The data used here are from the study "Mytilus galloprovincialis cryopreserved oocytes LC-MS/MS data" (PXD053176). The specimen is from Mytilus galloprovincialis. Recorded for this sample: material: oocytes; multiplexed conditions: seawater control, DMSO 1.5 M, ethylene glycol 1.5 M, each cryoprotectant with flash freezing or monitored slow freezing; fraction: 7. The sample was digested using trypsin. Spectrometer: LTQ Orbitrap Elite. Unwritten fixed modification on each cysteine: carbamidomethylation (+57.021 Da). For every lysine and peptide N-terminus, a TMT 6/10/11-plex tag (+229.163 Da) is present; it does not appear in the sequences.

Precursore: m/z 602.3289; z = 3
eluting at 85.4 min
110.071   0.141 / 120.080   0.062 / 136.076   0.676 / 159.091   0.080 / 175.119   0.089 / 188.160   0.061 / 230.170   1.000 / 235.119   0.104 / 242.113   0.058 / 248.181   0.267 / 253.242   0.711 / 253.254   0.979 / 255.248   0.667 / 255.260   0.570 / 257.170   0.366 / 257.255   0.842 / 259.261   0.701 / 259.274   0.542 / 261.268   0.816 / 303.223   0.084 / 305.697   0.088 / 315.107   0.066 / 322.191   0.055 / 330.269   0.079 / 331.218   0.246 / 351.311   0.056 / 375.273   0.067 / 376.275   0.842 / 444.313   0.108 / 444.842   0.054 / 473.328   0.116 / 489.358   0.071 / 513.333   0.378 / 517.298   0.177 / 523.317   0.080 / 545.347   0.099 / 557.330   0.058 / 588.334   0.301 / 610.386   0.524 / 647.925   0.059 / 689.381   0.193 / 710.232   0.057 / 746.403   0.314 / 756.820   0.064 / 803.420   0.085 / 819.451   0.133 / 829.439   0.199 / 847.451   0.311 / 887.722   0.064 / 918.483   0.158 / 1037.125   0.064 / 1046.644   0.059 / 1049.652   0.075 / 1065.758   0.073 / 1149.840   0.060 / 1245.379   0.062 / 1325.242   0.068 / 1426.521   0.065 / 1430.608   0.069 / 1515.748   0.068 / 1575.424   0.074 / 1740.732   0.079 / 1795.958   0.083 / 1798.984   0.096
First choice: TWATGTAYNPHK
Estimated confidence: almost certain
Other contenders: none in contention
Theoretical neutral mass: 1803.9674 Da
Error: -1.4 ppm
Explained intensity: 42%
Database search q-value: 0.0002
Species: Mytilus galloprovincialis
Stretches of unproven order: Y8-N9
Peak assignments: 110.071 H immonium; 136.076 Y immonium; 159.091 W immonium; 230.170 whole tag; 257.170 y2++; 303.223 a1; 305.697 y3++; 331.218 b1; 376.275 y1; 513.333 y2; 517.298 b2; 588.334 b3; 610.386 y3; 689.381 b4; 746.403 b5; 819.451 a6; 829.439 b6-H2O; 847.451 b6; 918.483 b7